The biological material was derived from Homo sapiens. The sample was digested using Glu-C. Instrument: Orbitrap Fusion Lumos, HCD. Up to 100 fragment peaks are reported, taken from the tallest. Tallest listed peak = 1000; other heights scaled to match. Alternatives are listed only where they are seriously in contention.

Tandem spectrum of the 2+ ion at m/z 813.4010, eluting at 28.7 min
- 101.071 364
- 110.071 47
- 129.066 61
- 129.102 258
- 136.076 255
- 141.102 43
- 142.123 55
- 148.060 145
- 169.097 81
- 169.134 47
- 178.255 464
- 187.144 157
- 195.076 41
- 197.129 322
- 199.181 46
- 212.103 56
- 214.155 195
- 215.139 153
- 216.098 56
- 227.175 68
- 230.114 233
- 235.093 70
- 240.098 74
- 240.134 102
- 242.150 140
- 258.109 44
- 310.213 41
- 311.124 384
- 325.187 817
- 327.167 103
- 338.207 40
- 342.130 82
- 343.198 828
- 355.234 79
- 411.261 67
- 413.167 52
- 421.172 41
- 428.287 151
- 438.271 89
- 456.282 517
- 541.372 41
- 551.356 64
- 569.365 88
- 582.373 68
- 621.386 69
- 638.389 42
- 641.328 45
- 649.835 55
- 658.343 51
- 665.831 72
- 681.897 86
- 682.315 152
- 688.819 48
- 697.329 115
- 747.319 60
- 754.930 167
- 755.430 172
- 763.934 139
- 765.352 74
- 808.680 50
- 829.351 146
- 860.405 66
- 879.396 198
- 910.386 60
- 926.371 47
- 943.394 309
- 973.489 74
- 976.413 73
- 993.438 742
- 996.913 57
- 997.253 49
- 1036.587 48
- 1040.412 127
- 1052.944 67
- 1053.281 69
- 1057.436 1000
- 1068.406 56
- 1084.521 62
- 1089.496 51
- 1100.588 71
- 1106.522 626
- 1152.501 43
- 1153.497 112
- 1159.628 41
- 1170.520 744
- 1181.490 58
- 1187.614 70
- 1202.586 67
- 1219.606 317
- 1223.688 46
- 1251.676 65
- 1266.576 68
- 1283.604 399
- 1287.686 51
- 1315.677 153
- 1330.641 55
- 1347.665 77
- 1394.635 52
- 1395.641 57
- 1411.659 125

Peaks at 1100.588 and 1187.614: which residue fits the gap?
For a gap of 87.026, the match is serine (S), with residue mass 87.032.

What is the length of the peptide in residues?
13 residues in total.

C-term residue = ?
It is glutamate (E).

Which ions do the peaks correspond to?
y1 = 148.060, y2 = 311.124, y5 = 682.315, y6 = 829.351, y7 = 943.394, y8 = 1057.436, y9 = 1170.520, y10 = 1283.604, y11 = 1411.659, b2 = 215.139, b3 = 343.198, b4 = 456.282, b5 = 569.365, b9 = 1100.588, b10 = 1187.614, b11 = 1315.677, b11 2+ = 658.343, y3-H2O = 421.172, y6-CH4SO = 765.352, y7-CH4SO = 879.396, y7-NH3 = 926.371, y8-CH4SO = 993.438, y8-NH3 = 1040.412, y9-CH4SO = 1106.522, y9-H2O = 1152.501, y9-NH3 = 1153.497, y10-CH4SO = 1219.606, y10-NH3 = 1266.576, y11-CH4SO = 1347.665, y11-NH3 = 1394.635, y11-H2O 2+ = 697.329, b2-H2O = 197.129, b3-H2O = 325.187, b4-H2O = 438.271, b5-H2O = 551.356, b9-CH4SO = 1036.587, b11-CH4SO = 1251.676, b11-NH3 2+ = 649.835, a2 = 187.144, a4 = 428.287, a5 = 541.372, a10 = 1159.628, a11 = 1287.686, internal-LL-CO = 199.181, internal-TQ-H2O = 212.103, internal-QL-CO = 214.155, internal-SQ = 216.098, internal-LL = 227.175, internal-TQ = 230.114, internal-QL = 242.150, internal-QLL = 355.234, immonium Q = 101.071, immonium Y = 136.076, y11-NH3 iso1 = 1395.641

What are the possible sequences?
LTQLLNNM(+15.99)RSQYE (0.99)

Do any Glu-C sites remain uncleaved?
No missed cleavages.

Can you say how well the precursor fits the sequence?
The error is -0.3 ppm relative to the theoretical m/z of 813.4012.

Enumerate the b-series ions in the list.
b2, b3, b4, b5, b9, b10 and b11.

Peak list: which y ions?
y1, y2, y5, y6, y7, y8, y9, y10 and y11.